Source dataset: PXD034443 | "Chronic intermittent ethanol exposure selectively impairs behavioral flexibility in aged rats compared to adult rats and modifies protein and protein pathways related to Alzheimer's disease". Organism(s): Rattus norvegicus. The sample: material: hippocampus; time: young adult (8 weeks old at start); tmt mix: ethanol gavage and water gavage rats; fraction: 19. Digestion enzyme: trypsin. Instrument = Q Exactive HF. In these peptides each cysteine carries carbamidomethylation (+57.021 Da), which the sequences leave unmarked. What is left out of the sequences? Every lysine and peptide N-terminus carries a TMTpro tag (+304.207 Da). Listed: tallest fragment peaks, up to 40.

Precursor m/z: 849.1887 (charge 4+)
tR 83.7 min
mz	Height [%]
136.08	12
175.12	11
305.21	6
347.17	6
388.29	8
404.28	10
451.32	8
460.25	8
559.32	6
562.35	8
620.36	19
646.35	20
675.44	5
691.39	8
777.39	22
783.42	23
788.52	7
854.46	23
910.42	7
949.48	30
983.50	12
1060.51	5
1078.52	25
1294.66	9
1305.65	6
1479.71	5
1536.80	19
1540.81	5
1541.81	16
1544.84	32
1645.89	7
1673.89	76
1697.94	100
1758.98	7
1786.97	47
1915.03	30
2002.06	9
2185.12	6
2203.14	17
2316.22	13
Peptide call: VTDYAEEKEIQSSNLETAMSVIGDR, secure
Chemical formula: C132[13C]14H239N33[15N]4O52S; Monoisotopic mass: 3392.7267 Da; Mass error: -0.3 ppm; Share of listed intensity explained: 74%; Bond coverage: 20 of 24; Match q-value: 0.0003; Protein match: Huntingtin interacting protein K (Hypk, A0ABK0LRE4); Organism: Rattus norvegicus; Neutral mass: 3392.726 Da; Residues the ladder does not order: T2-D3, E7-K8, T17-A18, G23-D24
Annotated peaks: 175.12 [y1], 347.17 [y3], 460.25 [y4], 559.32 [y5], 646.35 [y6], 777.39 [y7], 949.48 [y9], 1078.52 [y10], 1305.65 [y12], 1479.71 [y14], 404.28 [b1], 620.36 [b3], 783.42 [b4], 854.46 [b5], 983.50 [b6], 1544.84 [b8], 1673.89 [b9], 1786.97 [b10], 1915.03 [b11], 2002.06 [b12], 2203.14 [b14], 2316.22 [b15], 1060.51 [y10-H2O], 2185.12 [b14-H2O], 1645.89 [a9], 1758.98 [a10], 562.35 [int(EK)], 675.44 [int(KEI)], 691.39 [int(EEK)], 136.08 [imm. Y], 305.21 [intact tag]